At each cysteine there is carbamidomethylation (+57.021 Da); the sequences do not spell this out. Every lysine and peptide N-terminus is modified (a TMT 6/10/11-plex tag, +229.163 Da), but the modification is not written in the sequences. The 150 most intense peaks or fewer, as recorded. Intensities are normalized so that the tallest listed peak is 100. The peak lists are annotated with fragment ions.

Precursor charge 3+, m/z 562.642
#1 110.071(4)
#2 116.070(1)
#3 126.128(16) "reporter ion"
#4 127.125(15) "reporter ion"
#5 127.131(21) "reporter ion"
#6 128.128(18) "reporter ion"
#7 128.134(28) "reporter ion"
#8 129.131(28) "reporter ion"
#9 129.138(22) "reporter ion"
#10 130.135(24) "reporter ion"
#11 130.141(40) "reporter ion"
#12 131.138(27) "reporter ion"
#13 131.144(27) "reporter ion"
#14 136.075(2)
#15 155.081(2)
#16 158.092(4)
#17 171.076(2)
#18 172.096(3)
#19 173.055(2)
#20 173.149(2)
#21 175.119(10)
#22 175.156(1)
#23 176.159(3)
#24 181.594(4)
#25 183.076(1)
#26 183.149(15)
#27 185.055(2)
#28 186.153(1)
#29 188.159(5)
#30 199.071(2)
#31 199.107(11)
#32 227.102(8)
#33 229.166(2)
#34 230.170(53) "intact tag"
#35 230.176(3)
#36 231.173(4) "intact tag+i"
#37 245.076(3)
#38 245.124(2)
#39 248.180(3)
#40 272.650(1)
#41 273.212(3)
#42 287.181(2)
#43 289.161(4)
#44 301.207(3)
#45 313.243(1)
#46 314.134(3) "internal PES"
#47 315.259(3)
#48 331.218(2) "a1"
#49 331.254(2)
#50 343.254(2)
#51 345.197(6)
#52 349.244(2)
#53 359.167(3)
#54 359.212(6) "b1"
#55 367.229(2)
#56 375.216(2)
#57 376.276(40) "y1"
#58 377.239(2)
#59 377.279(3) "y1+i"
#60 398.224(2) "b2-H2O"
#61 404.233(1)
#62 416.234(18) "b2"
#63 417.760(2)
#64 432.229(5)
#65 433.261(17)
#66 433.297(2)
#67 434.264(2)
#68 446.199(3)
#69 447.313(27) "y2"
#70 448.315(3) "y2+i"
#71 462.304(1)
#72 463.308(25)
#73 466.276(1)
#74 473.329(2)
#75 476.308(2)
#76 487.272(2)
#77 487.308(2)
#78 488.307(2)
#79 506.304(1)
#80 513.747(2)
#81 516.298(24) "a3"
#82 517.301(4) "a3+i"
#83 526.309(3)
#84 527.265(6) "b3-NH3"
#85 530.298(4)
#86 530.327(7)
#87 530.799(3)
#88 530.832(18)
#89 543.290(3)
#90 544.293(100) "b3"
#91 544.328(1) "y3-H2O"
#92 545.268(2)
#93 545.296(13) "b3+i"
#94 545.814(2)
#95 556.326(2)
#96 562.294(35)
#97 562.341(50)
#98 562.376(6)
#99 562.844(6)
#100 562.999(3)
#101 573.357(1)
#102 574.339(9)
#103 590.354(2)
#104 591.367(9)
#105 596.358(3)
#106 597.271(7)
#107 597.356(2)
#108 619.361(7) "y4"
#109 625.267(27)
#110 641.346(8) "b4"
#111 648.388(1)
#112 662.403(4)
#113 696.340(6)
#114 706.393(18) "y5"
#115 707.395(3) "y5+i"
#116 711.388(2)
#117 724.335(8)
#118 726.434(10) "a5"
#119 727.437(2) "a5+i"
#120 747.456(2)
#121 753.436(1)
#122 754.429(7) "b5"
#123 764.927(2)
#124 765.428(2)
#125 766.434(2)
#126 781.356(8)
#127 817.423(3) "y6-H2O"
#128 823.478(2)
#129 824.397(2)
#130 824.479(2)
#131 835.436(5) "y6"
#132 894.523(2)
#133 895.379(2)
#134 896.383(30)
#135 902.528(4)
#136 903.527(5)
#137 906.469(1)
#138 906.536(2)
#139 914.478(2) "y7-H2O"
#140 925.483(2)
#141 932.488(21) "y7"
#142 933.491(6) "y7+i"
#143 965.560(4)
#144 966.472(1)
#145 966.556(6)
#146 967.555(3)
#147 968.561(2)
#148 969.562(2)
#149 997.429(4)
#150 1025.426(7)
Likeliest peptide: EGQPIPESGDAK
Reliability: high, 99%
Chemical formula: C67[13C]8H122N16[15N]2O25
Matched intensity: 56%
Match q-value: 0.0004

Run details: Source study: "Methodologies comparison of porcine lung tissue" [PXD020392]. Material from Sus scrofa domesticus was analysed. Sample conditions: material: lung tissue; tmt mix: control and hydrogen sulfide inhalation lung samples; fraction: fraction 4. The digest was prepared with trypsin. Fragmentation was carried out by HCD, with Orbitrap Fusion Lumos as the instrument.